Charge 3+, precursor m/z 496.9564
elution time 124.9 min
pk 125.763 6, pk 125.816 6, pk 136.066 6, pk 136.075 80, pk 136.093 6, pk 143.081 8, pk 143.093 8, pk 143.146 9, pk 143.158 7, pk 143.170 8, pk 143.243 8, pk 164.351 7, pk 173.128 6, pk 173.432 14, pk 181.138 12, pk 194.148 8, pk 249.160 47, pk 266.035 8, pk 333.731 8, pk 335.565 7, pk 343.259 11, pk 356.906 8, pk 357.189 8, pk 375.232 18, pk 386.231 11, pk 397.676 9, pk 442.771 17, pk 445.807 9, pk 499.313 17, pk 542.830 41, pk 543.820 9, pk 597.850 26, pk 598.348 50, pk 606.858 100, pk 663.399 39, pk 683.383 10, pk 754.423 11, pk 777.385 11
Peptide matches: {"YLQSLLAEVER(+6)R(+6)": "99%"}
Modifications: a heavy SILAC label on R11 and a heavy SILAC label on R12 | Matched intensity: 70% | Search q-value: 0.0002 | Protein: Luc7-like protein 3 (LUC7L3, O95232) | Residues: 88-99 | Taxon: Homo sapiens | Residues whose order the peaks leave open: A7-E10
Fragment assignments:
imm. Y: 136.075
y1: 181.138
a2: 249.160
y2: 343.259
y6²⁺: 386.231
y7²⁺: 442.771
y8²⁺: 499.313
y9²⁺: 542.830
y10-H2O²⁺: 597.850
y10-NH3²⁺: 598.348
y10²⁺: 606.858
y11²⁺: 663.399
y5-NH3: 683.383
y6-NH3: 754.423

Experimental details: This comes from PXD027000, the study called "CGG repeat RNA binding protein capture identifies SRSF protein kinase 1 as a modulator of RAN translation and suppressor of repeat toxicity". Source species: Homo sapiens. Sample conditions: strain: HEK293T; material: cells; extract: FLAG pull-down of PP7-tagged RNA. Peptides were generated by digestion with trypsin. Instrument: Orbitrap Fusion (fragmentation by HCD).